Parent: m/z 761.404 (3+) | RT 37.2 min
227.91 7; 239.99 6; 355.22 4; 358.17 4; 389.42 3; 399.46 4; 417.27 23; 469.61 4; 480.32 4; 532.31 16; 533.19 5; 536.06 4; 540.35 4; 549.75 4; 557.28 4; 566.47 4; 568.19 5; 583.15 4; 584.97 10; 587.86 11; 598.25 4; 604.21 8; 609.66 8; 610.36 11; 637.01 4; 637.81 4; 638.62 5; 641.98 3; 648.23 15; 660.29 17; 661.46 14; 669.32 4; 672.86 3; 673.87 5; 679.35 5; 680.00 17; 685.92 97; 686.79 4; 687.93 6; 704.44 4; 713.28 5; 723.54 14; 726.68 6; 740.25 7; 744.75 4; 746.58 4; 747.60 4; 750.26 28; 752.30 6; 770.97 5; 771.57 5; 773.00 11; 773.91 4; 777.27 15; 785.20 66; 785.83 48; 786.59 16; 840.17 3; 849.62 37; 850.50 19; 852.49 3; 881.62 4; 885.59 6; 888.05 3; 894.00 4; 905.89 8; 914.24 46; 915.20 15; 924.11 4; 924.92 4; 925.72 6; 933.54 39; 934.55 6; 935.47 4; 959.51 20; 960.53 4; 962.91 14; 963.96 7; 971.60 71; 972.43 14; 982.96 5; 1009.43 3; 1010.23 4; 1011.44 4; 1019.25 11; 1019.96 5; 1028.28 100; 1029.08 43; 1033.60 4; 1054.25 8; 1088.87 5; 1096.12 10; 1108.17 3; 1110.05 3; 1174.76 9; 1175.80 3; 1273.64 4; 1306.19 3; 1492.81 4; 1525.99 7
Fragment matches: 417.27 -> y3 +QNR, 532.31 -> y4 +D, 660.29 -> y5 +K, 959.51 -> y7 +WI, 1174.76 -> y9 +SQ, 587.86 -> y9²⁺, 1273.64 -> y10 +V, 672.86 -> y11²⁺ +A, 785.20 -> y14²⁺ +GPA, 849.62 -> y15²⁺ +K, 914.24 -> y16²⁺ +E, 609.66 -> y16³⁺, 971.60 -> y17²⁺ +D, 648.23 -> y17³⁺, 1028.28 -> y18²⁺ +L, 685.92 -> y18³⁺, 723.54 -> y19³⁺ +I, 713.28 -> b6, 1009.43 -> b10, 933.54 -> b17²⁺, 1019.25 -> y18-H2O²⁺, 962.91 -> y17-H2O²⁺ or y17-NH3²⁺, 533.19 -> y4 iso1, 960.53 -> y7 iso1, 1175.80 -> y9 iso1
Rank 1: NILDEKGPAAVSQWIKDQNR (prob. 99%)
Molecular formula: C99H160N30O32
Monoisotopic mass: 2281.1815 Da
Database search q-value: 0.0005
Protein: Pyruvate carboxylase (C8U37_10548, A0A2T5IMW3)
Stretches of unproven order: G7-A9, S12-Q13, W14-I15, Q18-R20

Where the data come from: The sample derives from Trichococcus patagoniensis. Cells lysed by French press; 40 µg protein run briefly on SDS gel, Coomassie stained, reduced and carbamidomethylated, cut into 4 slices, in-gel trypsin digestion; nanoLC–LTQ-Orbitrap XL MS/MS. Recorded for this sample: strain: DSM 18806T; material: cells; treatment: growth at 30 °C; extract: French press lysate, in-gel tryptic digest; fraction: gel slice a. Proteins were cut into peptides with trypsin. Fragment ions were generated by CID. MS2 resolution: low (0.5 m/z tolerance).